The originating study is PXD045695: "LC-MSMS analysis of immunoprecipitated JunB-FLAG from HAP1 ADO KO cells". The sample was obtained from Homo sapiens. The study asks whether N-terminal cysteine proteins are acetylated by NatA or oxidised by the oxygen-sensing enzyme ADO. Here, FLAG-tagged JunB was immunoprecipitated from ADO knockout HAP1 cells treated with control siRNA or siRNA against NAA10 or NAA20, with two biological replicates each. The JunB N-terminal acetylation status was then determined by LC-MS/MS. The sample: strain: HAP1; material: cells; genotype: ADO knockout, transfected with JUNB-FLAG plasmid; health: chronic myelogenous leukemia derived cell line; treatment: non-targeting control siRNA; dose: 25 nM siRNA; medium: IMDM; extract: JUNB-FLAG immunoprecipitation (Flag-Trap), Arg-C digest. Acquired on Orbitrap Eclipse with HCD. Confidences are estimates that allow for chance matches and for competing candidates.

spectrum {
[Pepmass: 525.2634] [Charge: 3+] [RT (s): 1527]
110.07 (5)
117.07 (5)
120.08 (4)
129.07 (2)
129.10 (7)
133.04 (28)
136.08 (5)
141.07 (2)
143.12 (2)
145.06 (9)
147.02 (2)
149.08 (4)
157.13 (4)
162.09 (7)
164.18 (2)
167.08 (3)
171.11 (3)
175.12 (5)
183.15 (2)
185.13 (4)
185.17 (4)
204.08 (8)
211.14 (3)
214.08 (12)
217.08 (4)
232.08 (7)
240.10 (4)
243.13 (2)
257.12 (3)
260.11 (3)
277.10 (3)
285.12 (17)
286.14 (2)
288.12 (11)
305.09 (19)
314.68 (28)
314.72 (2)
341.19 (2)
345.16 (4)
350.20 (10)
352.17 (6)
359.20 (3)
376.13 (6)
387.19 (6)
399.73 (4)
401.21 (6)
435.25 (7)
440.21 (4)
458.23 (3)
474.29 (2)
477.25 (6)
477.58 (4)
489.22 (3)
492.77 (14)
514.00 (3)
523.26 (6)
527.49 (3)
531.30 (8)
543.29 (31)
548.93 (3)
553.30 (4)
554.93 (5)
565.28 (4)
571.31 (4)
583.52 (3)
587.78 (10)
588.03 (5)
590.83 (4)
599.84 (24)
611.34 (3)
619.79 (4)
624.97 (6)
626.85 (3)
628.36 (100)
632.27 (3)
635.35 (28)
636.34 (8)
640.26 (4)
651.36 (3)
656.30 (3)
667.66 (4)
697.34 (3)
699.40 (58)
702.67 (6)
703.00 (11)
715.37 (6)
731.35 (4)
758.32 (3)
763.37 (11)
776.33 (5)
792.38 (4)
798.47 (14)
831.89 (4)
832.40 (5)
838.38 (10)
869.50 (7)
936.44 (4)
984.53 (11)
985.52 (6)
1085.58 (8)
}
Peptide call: SGC[Carbamidomethyl]ALTDAVAPGNKGR
Confidence in the match: confident, 99%
Formula: C63H108N22O23S; Cleavages seen: 12 of 15; Protein's organism: Homo sapiens; Observed mass: 1572.768 Da; Order not shown by the fragments: S1-G2, N13-G15
Peak labels:
y6: 628.36
y7: 699.40
y11(2+): 543.29
y6(2+): 314.68
y13(2+): 635.35
immonium C(cam): 133.04
y12(2+): 599.84
b3: 305.09
y8: 798.47
y10(2+): 492.77
int(TDA): 288.12
y10: 984.53
y7(2+): 350.20
b2: 145.06
y11: 1085.58
int(C[Carbamidomethyl]A-CO): 204.08
y5: 531.30
int(C[Carbamidomethyl]A): 232.08
y9: 869.50
y9(2+): 435.25
b4: 376.13
int(ALTD): 401.21
int(TDAV): 387.19
y14(2+): 715.37
y14(3+): 477.25
a2: 117.07
y1: 175.12
b8: 776.33
int(AL): 185.13
y8(2+): 399.73
int(TD): 217.08
y12-H2O(2+): 590.83
int(AL-CO): 157.13
int(C[Carbamidomethyl]AL): 345.16
b8-H2O: 758.32
a3: 277.10
int(AV): 171.11
y6-NH3: 611.34
b5: 489.22
int(DAV): 286.14
y4: 474.29
int(AV-CO): 143.12